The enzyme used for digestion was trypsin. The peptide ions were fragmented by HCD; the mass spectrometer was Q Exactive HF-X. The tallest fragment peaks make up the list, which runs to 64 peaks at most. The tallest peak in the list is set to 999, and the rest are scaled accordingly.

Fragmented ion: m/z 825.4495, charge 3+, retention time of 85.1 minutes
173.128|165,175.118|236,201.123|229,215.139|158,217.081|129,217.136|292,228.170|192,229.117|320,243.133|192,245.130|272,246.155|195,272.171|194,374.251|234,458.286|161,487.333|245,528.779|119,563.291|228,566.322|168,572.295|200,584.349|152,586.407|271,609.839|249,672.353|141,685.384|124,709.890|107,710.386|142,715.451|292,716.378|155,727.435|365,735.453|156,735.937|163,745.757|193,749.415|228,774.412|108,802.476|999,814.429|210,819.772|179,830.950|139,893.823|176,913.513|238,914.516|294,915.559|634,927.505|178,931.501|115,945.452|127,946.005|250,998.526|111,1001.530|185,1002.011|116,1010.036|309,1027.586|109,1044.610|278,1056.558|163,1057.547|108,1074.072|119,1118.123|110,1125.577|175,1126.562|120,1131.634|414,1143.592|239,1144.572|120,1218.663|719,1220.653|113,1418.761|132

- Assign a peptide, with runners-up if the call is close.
  LDVKQTELESLSSELSEVLKAR
Estimated confidence: very strong, 99%
Alternative assignments: none close

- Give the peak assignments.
  * 175.118 = y(1)+
* 201.123 = a(2)+
* 215.139 = int EL-CO
* 217.081 = int ES
* 228.170 = int VK
* 229.117 = b(2)+
* 243.133 = int EL
* 246.155 = y(2)+
* 374.251 = y(3)+
* 458.286 = y(8)++
* 487.333 = y(4)+
* 528.779 = b(9)++
* 563.291 = b(10)-H2O++
* 566.322 = y(10)++
* 572.295 = b(10)++
* 584.349 = b(5)+
* 586.407 = y(5)+
* 609.839 = y(11)++
* 672.353 = b(12)++
* 685.384 = b(6)+
* 709.890 = y(13)++
* 710.386 = y(13)++ M+1
* 715.451 = y(6)+
* 749.415 = y(20)+++
* 774.412 = y(14)++
* 802.476 = y(7)+
* 814.429 = b(7)+
* 819.772 = precursor-NH3+++
* 830.950 = y(15)++
* 915.559 = y(8)+
* 927.505 = b(8)+
* 946.005 = y(17)++
* 1001.530 = y(18)-NH3++
* 1010.036 = y(18)++
* 1027.586 = y(9)-NH3+
* 1044.610 = y(9)+
* 1056.558 = b(9)+
* 1074.072 = y(19)++
* 1125.577 = b(10)-H2O+
* 1126.562 = b(10)-NH3+
* 1131.634 = y(10)+
* 1143.592 = b(10)+
* 1218.663 = y(11)+
* 1418.761 = y(13)+